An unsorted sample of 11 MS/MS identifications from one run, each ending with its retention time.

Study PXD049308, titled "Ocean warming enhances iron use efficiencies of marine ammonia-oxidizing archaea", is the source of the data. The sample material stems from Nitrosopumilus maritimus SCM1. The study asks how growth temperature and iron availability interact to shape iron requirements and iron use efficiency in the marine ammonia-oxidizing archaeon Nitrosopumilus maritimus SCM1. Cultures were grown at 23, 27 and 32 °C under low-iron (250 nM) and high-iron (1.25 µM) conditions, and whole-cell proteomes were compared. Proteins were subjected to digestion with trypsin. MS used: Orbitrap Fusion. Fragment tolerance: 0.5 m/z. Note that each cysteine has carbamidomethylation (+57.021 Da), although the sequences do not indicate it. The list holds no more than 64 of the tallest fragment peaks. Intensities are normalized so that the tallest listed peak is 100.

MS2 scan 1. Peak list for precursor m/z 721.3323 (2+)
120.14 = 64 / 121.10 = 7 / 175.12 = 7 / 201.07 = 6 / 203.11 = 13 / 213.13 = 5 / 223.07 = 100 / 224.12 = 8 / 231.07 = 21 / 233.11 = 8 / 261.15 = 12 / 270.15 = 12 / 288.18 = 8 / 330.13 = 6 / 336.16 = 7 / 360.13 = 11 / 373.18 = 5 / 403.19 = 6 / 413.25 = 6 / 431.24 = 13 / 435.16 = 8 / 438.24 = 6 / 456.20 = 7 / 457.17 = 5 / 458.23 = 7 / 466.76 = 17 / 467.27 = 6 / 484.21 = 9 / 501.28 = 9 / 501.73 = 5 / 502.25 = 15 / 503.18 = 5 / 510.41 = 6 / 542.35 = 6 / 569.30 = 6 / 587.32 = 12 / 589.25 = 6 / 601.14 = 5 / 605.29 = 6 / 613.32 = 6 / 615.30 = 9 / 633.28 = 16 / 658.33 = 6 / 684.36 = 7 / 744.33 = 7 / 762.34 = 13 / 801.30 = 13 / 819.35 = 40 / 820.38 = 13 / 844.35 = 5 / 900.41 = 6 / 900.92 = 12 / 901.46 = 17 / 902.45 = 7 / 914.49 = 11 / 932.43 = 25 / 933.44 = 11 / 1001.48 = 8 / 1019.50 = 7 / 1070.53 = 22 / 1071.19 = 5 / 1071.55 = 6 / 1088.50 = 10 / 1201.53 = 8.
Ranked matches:
1) TEEAAMEGLSSLFG: 99%
Labelled peaks: immonium F at 120.14 | a2 at 203.11 | b2-H2O at 213.13 | y2 at 223.07 | b2 at 231.07 | y3 at 336.16 | b3 at 360.13 | a4 at 403.19 | b4-H2O at 413.25 | b4 at 431.24 | b5-H2O at 484.21 | b5 at 502.25 | b5 isotope at 503.18 | y5 at 510.41 | b6-H2O at 615.30 | b6 at 633.28 | b7-H2O at 744.33 | b7 at 762.34 | b8-H2O at 801.30 | b8 at 819.35 | b8 isotope at 820.38 | b9-H2O at 914.49 | b9 at 932.43 | b9 isotope at 933.44 | b10-H2O at 1001.48 | b10 at 1019.50 | b11-H2O at 1088.50 | b12-H2O at 1201.53
Retention time: 50.4 min

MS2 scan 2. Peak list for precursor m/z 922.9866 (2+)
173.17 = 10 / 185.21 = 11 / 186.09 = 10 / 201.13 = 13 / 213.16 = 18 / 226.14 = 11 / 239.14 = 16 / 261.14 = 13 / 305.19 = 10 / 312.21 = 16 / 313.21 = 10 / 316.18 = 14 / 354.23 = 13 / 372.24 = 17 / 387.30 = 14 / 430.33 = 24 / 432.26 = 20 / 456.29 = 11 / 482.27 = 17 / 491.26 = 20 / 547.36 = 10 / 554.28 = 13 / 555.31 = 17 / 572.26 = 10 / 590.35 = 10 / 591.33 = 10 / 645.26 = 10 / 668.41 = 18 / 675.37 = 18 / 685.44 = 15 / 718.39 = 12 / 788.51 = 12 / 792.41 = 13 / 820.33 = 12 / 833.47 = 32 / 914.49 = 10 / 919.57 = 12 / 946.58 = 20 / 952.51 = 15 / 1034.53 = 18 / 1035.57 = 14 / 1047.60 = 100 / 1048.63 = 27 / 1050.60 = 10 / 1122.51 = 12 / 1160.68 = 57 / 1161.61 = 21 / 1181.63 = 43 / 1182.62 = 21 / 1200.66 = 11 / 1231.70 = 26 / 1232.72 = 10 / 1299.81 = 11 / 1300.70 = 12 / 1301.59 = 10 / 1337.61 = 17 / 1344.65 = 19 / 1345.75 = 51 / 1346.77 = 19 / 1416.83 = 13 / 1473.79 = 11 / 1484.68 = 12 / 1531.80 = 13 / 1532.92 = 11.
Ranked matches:
1) ISLDANAITIDQVGESAK: 99%
Labelled peaks: a2 at 173.17 | b2 at 201.13 | y3 at 305.19 | b5-H2O at 482.27 | y5 at 491.26 | y6 at 590.35 | b7-NH3 at 668.41 | b7 at 685.44 | y7 at 718.39 | y8 at 833.47 | y9 at 946.58 | y10 at 1047.60 | y10 isotope at 1048.63 | y11 at 1160.68 | y11 isotope at 1161.61 | y12 at 1231.70 | y12 isotope at 1232.72 | y13 at 1345.75 | y13 isotope at 1346.77 | y14 at 1416.83 | y15 at 1531.80 | y15 isotope at 1532.92
Retention time: 31.6 min

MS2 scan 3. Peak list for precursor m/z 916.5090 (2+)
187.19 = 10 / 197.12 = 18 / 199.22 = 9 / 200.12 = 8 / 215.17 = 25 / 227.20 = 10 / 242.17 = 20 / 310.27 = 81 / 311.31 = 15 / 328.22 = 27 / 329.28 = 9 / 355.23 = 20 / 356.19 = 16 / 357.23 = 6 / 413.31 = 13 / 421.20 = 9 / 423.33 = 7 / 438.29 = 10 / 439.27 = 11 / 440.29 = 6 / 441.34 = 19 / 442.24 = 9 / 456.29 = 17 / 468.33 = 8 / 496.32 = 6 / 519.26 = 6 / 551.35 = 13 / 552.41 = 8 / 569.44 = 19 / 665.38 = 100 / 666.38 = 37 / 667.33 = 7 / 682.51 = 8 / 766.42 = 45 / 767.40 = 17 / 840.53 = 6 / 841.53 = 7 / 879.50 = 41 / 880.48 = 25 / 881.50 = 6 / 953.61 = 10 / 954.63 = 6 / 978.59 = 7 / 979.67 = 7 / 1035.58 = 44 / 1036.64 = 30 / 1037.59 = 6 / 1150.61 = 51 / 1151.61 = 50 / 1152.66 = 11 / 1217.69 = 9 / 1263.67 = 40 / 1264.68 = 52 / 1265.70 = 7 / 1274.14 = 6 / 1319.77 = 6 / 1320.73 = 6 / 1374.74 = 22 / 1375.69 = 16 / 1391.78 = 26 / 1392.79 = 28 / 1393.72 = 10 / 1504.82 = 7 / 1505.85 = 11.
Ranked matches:
1) ITLLQLDGVLTPEEYK: 99%
Labelled peaks: a2 at 187.19 | b2-H2O at 197.12 | b2 at 215.17 | y2 at 310.27 | b3 at 328.22 | a4 at 413.31 | y3-H2O at 421.20 | b4-H2O at 423.33 | y3 at 439.27 | b4 at 441.34 | b5-H2O at 551.35 | b5 at 569.44 | y5 at 665.38 | y5 isotope at 666.38 | b6 at 682.51 | y6 at 766.42 | y6 isotope at 767.40 | y7 at 879.50 | y7 isotope at 880.48 | b9 at 953.61 | b9 isotope at 954.63 | y8 at 978.59 | y9 at 1035.58 | y9 isotope at 1036.64 | y10 at 1150.61 | y11 at 1263.67 | b12 at 1264.68 | b12 isotope at 1265.70 | y12-NH3 at 1374.74 | y12-NH3 isotope at 1375.69 | y12 at 1391.78 | y12 isotope at 1392.79 | b14-NH3 at 1505.85
Retention time: 48.0 min

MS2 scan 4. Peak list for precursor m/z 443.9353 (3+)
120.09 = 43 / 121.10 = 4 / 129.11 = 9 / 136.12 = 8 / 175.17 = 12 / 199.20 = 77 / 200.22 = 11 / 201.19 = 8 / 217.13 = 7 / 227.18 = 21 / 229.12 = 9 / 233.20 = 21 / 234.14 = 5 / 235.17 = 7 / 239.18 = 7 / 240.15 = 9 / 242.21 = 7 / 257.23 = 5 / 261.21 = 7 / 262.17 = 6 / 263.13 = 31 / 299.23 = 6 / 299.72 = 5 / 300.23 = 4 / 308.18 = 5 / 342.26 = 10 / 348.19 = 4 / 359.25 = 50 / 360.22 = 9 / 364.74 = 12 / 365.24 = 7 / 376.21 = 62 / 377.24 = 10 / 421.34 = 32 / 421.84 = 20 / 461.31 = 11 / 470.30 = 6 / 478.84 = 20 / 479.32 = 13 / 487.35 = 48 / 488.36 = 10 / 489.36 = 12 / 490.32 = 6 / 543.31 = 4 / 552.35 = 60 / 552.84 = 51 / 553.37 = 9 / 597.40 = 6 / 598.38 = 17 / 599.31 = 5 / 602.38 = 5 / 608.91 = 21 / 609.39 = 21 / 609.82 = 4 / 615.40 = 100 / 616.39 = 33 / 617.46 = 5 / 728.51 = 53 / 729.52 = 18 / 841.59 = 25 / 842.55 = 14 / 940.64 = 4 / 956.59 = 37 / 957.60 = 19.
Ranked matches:
1) ILFDLIQKPSR: 99%
Labelled peaks: immonium F at 120.09 | y1 at 175.17 | a2 at 199.20 | b2 at 227.18 | y5-H2O++ at 299.23 | y5++ at 308.18 | y3-NH3 at 342.26 | y3 at 359.25 | y3 isotope at 360.22 | y6++ at 364.74 | y7++ at 421.34 | a4 at 461.31 | y8++ at 478.84 | y4 at 487.35 | y4 isotope at 488.36 | b4 at 489.36 | y9-H2O++ at 543.31 | y9++ at 552.35 | y5-H2O at 597.40 | y5-NH3 at 598.38 | y5-NH3 isotope at 599.31 | b5 at 602.38 | y10++ at 608.91 | y5 at 615.40 | y5 isotope at 616.39 | y6 at 728.51 | y6 isotope at 729.52 | y7 at 841.59 | y7 isotope at 842.55 | y8 at 956.59 | y8 isotope at 957.60
Retention time: 33.1 min

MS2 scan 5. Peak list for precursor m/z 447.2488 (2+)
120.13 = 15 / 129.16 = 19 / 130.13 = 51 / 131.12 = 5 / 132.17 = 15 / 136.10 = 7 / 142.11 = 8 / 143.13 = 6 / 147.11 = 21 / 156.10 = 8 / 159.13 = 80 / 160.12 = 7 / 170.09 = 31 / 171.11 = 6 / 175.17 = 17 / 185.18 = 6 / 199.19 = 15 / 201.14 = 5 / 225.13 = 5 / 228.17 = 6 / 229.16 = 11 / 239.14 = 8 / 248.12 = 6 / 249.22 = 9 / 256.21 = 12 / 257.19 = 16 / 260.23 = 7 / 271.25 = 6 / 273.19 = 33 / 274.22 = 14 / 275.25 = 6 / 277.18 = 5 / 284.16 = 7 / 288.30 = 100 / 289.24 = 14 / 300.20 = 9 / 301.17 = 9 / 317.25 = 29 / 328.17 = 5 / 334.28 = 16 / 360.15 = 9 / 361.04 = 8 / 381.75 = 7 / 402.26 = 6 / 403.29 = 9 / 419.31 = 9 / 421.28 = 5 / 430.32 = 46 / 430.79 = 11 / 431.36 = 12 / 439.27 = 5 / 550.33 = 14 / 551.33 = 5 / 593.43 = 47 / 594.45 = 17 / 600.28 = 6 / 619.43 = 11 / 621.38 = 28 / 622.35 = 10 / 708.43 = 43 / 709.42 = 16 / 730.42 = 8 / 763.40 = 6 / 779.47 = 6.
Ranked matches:
1) NWYIGLK: 99%
Labelled peaks: y1-H2O at 129.16 | y1-NH3 at 130.13 | immonium Y at 136.10 | y1 at 147.11 | immonium W at 159.13 | y2 at 260.23 | a2 at 273.19 | b2-NH3 at 284.16 | y3-NH3 at 300.20 | y3 at 317.25 | y4 at 430.32 | y5 at 593.43 | y5 isotope at 594.45 | b6-NH3 at 730.42 | y6 at 779.47
Retention time: 30.0 min

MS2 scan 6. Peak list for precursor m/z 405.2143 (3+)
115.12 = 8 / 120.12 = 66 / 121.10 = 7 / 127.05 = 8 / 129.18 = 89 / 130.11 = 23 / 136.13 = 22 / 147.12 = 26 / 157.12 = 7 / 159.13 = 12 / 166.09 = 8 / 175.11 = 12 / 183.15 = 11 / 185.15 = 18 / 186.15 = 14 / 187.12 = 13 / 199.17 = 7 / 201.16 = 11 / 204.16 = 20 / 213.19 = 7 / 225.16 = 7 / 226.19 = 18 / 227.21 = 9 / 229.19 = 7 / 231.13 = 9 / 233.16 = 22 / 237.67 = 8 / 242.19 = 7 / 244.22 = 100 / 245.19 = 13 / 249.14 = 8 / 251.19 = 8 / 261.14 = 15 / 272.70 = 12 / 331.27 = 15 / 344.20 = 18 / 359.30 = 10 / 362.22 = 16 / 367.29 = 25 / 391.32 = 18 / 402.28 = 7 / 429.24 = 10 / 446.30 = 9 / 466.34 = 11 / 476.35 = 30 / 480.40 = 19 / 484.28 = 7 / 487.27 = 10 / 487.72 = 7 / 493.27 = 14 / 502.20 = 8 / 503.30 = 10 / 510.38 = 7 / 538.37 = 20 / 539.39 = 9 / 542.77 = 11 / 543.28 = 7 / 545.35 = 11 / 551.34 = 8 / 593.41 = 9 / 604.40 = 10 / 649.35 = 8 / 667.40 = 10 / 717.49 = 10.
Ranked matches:
1) GKPYTEFFPK: 99%
Labelled peaks: immonium F at 120.12 | y1-H2O at 129.18 | immonium Y at 136.13 | y1 at 147.12 | y2-H2O at 226.19 | y2 at 244.22 | y3 at 391.32 | b4-NH3 at 429.24 | b4 at 446.30 | y7++ at 466.34 | y4 at 538.37 | y4 isotope at 539.39 | y5 at 667.40
Retention time: 23.0 min

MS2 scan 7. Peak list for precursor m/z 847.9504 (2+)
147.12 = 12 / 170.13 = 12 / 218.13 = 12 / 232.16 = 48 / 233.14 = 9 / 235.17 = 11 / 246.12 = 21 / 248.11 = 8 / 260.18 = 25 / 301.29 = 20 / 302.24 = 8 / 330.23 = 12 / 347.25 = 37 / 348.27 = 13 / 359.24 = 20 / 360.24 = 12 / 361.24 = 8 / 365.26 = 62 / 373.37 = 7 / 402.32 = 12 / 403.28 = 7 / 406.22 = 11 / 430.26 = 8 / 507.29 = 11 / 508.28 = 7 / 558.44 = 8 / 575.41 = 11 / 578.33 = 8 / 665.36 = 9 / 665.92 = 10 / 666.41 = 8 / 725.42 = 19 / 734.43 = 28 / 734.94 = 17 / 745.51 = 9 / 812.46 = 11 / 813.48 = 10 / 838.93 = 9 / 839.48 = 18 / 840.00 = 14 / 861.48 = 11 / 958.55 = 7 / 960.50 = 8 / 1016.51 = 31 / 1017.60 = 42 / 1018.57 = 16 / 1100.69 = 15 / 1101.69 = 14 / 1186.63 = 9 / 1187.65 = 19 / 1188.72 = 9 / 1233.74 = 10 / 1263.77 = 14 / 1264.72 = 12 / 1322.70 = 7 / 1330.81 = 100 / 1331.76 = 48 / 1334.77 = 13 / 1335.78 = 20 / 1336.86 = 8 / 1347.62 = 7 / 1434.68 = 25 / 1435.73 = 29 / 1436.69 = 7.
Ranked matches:
1) NLHPTQQMGISDLLK: 99%
Labelled peaks: y1 at 147.12 | y2 at 260.18 | b3-H2O at 347.25 | b3 at 365.26 | y3 at 373.37 | y5-NH3 at 558.44 | y5 at 575.41 | y12++ at 665.92 | y13++ at 734.43 | y7 at 745.51 | p-H2O++ at 838.93 | y11 at 1233.74 | b12 at 1322.70 | y12 at 1330.81 | y12 isotope at 1331.76 | b13 at 1435.73 | b13 isotope at 1436.69
Retention time: 30.3 min

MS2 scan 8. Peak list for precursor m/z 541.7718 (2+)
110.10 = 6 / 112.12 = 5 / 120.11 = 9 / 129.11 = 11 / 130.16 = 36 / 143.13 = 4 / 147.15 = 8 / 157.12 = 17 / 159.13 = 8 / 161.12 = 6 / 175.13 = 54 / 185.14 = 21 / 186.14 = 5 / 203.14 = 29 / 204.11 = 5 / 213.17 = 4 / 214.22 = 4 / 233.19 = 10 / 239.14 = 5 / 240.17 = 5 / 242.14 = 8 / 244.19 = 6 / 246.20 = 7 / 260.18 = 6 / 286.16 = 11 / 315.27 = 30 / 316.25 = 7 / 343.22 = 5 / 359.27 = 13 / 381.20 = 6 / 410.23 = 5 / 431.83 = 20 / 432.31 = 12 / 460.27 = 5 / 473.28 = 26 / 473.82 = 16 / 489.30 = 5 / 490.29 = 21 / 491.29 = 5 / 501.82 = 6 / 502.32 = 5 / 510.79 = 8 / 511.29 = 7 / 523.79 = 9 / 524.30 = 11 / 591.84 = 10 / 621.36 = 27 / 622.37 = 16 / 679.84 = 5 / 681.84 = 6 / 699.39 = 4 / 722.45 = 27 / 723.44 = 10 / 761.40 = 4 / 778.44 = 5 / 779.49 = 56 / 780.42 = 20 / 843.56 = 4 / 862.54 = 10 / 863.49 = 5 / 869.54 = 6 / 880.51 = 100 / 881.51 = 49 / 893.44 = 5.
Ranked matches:
1) TTTGTMMLAR: 99%
Labelled peaks: y1-H2O at 157.12 | y1 or a2 at 175.13 | b2-H2O at 185.14 | b2 at 203.14 | y2 at 246.20 | b3-H2O at 286.16 | b4-H2O at 343.22 | y3 at 359.27 | y8-H2O++ at 431.83 | y4-NH3 at 473.28 | y4 at 490.29 | y5 at 621.36 | y6 at 722.45 | y6 isotope at 723.44 | y7-H2O at 761.40 | y7 at 779.49 | y7 isotope at 780.42 | y8-H2O at 862.54 | y8 at 880.51 | y8 isotope at 881.51
Retention time: 14.3 min

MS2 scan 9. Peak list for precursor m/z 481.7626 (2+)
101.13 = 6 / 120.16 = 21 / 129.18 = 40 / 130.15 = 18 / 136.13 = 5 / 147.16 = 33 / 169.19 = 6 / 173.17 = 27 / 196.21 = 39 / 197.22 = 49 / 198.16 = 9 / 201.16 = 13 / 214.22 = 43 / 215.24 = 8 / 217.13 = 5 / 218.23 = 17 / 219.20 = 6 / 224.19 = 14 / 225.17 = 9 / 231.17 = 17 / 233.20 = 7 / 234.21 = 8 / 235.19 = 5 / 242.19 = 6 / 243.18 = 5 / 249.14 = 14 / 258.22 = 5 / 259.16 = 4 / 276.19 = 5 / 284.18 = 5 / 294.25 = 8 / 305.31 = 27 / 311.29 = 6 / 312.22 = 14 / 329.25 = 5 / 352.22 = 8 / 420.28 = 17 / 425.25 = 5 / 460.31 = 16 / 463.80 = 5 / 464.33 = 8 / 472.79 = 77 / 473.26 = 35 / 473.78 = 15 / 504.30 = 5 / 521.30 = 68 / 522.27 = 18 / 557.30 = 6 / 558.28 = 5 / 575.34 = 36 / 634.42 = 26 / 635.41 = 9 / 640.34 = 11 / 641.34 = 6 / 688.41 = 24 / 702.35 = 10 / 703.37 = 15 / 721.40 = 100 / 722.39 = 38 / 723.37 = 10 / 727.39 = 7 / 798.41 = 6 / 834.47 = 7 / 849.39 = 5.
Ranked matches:
1) QISLTDSAK: 99%
Labelled peaks: a1 at 101.13 | y1-H2O at 129.18 | y1 at 147.16 | y2-NH3 at 201.16 | a2 at 214.22 | y2 at 218.23 | b2-H2O at 224.19 | b2 at 242.19 | y3 at 305.31 | b3-H2O at 311.29 | b3-NH3 at 312.22 | b3 at 329.25 | y4 at 420.28 | b4-NH3 at 425.25 | p-H2O++ at 472.79 | y5-NH3 at 504.30 | y5 at 521.30 | y5 isotope at 522.27 | y6 at 634.42 | y6 isotope at 635.41 | b6-H2O at 640.34 | y7 at 721.40 | y7 isotope at 722.39 | b7-H2O at 727.39 | b8-H2O at 798.41 | y8 at 834.47
Retention time: 10.0 min

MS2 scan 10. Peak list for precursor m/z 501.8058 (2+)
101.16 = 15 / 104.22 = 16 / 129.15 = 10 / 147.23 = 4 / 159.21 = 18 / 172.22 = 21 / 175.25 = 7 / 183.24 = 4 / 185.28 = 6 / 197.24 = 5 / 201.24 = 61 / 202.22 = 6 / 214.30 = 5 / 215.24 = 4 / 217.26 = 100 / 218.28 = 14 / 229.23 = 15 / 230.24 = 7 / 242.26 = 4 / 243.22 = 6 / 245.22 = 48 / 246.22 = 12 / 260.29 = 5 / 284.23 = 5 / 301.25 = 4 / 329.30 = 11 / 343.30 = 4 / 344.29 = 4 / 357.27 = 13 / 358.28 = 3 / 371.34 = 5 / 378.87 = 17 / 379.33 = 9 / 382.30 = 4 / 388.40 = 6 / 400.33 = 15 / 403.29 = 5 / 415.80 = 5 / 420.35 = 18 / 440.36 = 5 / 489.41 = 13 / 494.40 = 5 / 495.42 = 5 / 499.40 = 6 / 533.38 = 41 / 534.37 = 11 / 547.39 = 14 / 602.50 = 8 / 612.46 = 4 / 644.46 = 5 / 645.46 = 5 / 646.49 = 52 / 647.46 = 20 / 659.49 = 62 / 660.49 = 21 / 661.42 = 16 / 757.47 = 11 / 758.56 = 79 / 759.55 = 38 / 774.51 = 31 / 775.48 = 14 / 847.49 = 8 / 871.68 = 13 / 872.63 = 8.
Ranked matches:
1) MLVGLTQIK: 99%
Labelled peaks: y1-H2O at 129.15 | y1 at 147.23 | a2 at 217.26 | y2-H2O at 242.26 | y2-NH3 at 243.22 | b2 at 245.22 | y2 at 260.29 | b3 at 344.29 | y3 at 388.40 | y4 at 489.41 | y5 at 602.50 | y6 at 659.49 | y6 isotope at 660.49 | y7 at 758.56 | y7 isotope at 759.55 | y8 at 871.68 | y8 isotope at 872.63
Retention time: 27.5 min

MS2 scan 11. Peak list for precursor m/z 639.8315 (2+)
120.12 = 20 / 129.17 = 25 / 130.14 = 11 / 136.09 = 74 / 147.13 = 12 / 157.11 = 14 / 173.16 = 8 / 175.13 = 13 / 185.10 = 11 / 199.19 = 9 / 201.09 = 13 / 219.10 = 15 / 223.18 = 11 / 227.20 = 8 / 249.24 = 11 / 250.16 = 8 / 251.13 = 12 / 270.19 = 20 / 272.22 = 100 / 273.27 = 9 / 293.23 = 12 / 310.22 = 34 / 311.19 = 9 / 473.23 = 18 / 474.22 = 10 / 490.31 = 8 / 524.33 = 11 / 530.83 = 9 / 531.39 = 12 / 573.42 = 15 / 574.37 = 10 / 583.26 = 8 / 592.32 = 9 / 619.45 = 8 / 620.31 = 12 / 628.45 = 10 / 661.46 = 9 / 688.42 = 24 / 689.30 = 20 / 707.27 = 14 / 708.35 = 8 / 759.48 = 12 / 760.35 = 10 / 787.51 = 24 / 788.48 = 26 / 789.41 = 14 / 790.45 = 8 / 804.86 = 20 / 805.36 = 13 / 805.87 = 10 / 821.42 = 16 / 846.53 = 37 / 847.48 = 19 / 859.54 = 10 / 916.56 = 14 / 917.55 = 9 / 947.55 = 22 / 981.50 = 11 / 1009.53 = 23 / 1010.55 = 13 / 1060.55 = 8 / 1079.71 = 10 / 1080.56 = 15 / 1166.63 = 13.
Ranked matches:
1) GVLYSMQIDPR: 99%
Labelled peaks: a2 at 129.17 | immonium Y at 136.09 | b2 at 157.11 | y1 at 175.13 | b3 at 270.19 | y2 at 272.22 | y5 at 628.45 | y6 at 759.48 | y7 at 846.53 | y7 isotope at 847.48 | y8 at 1009.53 | y8 isotope at 1010.55
Retention time: 27.4 min